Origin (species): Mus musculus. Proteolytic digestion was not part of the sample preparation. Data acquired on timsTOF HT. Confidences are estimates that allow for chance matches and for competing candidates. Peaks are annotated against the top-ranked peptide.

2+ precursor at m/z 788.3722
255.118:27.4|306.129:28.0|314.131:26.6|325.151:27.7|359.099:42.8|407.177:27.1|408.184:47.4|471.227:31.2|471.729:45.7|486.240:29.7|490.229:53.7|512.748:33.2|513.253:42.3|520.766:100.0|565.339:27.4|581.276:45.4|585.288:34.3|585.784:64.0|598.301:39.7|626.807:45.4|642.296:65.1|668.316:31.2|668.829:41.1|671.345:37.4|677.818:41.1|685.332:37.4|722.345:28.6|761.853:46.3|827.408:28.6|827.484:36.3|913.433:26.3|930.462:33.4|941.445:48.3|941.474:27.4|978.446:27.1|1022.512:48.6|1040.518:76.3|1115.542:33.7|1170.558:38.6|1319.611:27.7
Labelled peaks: y3 (306.129) | y4 (407.177) | y9 (978.446) | y12 (1319.611) | b5 (598.301) | b7 (827.408) | b8 (941.445) | b9 (1040.518) | b5-NH3 (581.276) | b9-H2O (1022.512) | int PPFTQN (685.332)
Candidates, best first:
#1 QQPPFTQNVETTEG (confidence 0.99)
Modified residues: none
Precursor mass error: +5.4 ppm
Source protein: Synaptogyrin-2 (Syngr2, O55101)
Organism: Mus musculus
Measured neutral mass: 1574.730 Da
Residues whose order the peaks leave open: P3-F5, T6-Q7, T12-G14